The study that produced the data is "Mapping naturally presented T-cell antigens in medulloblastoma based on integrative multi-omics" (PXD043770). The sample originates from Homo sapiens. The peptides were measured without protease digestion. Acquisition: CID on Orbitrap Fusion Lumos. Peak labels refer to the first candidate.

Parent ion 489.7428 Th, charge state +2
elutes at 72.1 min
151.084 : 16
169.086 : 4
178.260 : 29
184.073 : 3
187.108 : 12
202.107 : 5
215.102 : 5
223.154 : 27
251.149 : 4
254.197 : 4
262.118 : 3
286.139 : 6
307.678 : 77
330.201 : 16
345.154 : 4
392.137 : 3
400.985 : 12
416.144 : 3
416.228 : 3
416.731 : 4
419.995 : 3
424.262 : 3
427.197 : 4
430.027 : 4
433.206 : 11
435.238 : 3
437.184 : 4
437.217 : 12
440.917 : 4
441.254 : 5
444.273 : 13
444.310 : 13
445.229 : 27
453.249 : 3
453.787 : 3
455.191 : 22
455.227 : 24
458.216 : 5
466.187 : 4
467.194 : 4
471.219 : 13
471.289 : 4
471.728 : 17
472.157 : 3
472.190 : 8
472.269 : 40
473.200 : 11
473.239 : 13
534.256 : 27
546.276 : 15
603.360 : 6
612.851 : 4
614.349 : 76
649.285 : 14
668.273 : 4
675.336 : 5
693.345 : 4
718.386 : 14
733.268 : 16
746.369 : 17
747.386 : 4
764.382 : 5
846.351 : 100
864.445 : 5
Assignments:
mz,ion
330.20,y3 +PTL
445.23,y4 +D
546.28,y5 +T
693.35,y6 +F
764.38,y7 +A
215.10,b2 +DV
286.14,b3 +A
433.21,b4 +F
534.26,b5 +T
649.29,b6 +D
675.34,y6-H2O
746.37,y7-H2O
187.11,a2
Best candidate: DVAFTDPTL
Est. probability: 0.99
Molecular formula: C44H67N9O16
Calculated monoisotopic mass: 977.4706 Da
Error: +0.5 ppm
Matched intensity: 19%
From protein: Inositol polyphosphate 1-phosphatase (INPP1, P49441)
Precursor neutral mass: 977.471 Da
Residues the ladder does not order: D1-V2, P7-L9